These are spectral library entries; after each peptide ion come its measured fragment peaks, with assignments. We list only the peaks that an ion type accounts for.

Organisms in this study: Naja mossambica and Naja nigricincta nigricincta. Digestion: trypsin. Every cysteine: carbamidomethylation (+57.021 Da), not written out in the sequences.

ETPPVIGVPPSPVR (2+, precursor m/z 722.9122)
607.866 100% y12^2+
175.119 67% y1
652.376 54% y6
808.466 29% y8
921.549 17% y9
1117.670 15% y11
294.180 11% internal PPV
563.357 10% internal PPVIGV
158.092 9% y1-NH3
407.263 9% internal PPVI
478.269 3% internal PPSPV
310.138 3% b3-H2O
464.288 3% internal PPVIG
169.133 3% internal PV-CO
213.086 3% b2-H2O
1214.723 2% y12
197.129 2% internal PV
195.112 2% internal PP
Assignment confidence: confident